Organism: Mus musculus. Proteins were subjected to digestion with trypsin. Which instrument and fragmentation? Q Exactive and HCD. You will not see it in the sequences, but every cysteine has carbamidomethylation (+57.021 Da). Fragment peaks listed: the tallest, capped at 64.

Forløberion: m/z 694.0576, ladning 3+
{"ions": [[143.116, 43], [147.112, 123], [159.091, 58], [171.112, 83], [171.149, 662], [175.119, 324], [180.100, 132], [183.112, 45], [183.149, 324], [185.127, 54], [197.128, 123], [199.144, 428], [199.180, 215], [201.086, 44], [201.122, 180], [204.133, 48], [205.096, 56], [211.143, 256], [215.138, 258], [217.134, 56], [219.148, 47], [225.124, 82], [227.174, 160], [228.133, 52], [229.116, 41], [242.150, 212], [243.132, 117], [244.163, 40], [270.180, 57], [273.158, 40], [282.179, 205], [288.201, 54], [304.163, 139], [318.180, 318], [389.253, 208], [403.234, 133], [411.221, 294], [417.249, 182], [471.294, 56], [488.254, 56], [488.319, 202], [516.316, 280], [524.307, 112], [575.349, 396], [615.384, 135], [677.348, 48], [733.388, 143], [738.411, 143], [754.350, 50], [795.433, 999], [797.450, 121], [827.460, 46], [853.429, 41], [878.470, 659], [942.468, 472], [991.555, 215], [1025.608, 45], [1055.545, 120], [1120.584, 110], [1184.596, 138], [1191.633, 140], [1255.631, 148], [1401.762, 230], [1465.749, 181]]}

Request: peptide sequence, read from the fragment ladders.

Converting the precursor at m/z 694.0576 (3+) to neutral mass gives 2079.151 Da.

y series, C-terminal residue first, counted from water plus a proton (19.018):
y1 175.119: +156.101 = R
y2 288.201: +113.082 = L/I
y4 488.319: +200.118 = maybe L/I + S, or T + V; order not shown
y5 575.349: +87.030 = S
y6 738.411: +163.062 = Y
y7 795.433: +57.022 = G
y8 942.468: +147.035 = M(+15.99)
y9 1055.545: +113.077 = L/I
y10 1184.596: +129.051 = E
y11 1255.631: +71.035 = A
Intact peptide (MH+) less the final y ion: 824.53 = an unassigned stretch

b series read N-terminus first; origin at a proton (1.007):
b2 199.144: +198.137 = perhaps V + V
b ion 516.316: +317.172 = an unassigned stretch
b ion 615.384: +99.068 = V
b ion 1025.608: +410.224 = an unassigned stretch

b 615.384 plus y 1255.631 differs from the neutral mass plus two protons by 210.15 = maybe L/I + P; order not shown

Putting the steps together: [gap 198.137][gap 317.172]V[gap 210.15]AELM(ox)GYS[gap 200.118]LR. This is not a full sequence. Each L may be isoleucine.

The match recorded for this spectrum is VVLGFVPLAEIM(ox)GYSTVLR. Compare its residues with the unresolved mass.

198.137: VV, 198.137 by calculation
317.172: LGF, 317.174 by calculation
210.15: PL, 210.137 by calculation
200.118: TV, 200.116 by calculation
Total: 2079.144 Da calculated, 2079.151 Da from the precursor.

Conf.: 0.99
Matched peaks: 143.116 (int LG-CO); 171.112 (int LG); 171.149 (a2); 175.119 (y1); 183.112 (int TV-H2O); 183.149 (int PL-CO); 185.127 (int LA); 197.128 (int VP); 199.144 (b2); 201.086 (int AE); 201.122 (int TV); 205.096 (int GF); 211.143 (int PL); 215.138 (int EI-CO); 225.124 (int EI-H2O); 243.132 (int EI); 270.180 (int VLG); 282.179 (int PLA); 288.201 (y2); 304.163 (int GFV); 318.180 (int LGF); 411.221 (int PLAE); 417.249 (int VLGF); 471.294 (y4-NH3); 488.319 (y4); 516.316 (b5); 524.307 (int PLAEI); 575.349 (y5); 615.384 (b6); 733.388 (y13²⁺); 738.411 (y6); 795.433 (y7); 878.470 (y8-CH4SO); 942.468 (y8); 991.555 (y9-CH4SO); 1025.608 (b10); 1055.545 (y9); 1184.596 (y10); 1191.633 (y11-CH4SO); 1255.631 (y11); 1401.762 (y13-CH4SO)